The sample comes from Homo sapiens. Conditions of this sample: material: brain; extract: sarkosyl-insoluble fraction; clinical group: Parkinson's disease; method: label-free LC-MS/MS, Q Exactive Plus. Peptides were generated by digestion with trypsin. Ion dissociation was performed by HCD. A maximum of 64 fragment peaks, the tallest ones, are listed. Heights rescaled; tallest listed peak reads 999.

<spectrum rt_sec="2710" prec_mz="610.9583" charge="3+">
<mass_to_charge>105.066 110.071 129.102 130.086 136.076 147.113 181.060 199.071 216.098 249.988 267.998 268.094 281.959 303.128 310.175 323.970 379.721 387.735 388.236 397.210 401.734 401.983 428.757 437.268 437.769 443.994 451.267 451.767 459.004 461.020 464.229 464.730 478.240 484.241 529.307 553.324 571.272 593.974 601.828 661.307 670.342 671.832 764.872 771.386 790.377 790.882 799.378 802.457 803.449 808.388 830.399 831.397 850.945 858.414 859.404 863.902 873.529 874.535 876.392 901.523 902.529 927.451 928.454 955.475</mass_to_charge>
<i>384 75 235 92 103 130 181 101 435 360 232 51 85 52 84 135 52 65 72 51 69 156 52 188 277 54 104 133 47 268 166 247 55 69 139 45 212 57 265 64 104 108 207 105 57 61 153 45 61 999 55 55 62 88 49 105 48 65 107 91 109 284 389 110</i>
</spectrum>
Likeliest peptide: SQSWSRGSPSTVSSSYK
Probability: 0.99
Other contenders: none found
PTMs: none
Theoretical neutral mass: 1829.8544 Da
Precursor mass error: -0.7 ppm
Cleavages seen: 12 of 16
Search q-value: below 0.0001
Protein: Neurofilament medium polypeptide (NEFM, P07197)
Neutral mass: 1829.853 Da
Fragment matches:
- y_1-H2O, 129.102
- y_1-NH3, 130.086
- imm(Y), 136.076
- y_1, 147.113
- b_2-NH3, 199.071
- b_2, 216.098
- b_3, 303.128
- y_2, 310.175
- y_3, 397.210
- y_9++, 478.240
- y_4, 484.241
- y_5, 571.272
- y_6, 670.342
- y_13++, 671.832
- y_14++, 764.872
- y_7, 771.386
- y_15-H2O++, 799.378
- y_15++, 808.388
- y_8, 858.414
- y_16-NH3++, 863.902
- b_8, 876.392
- y_9, 955.475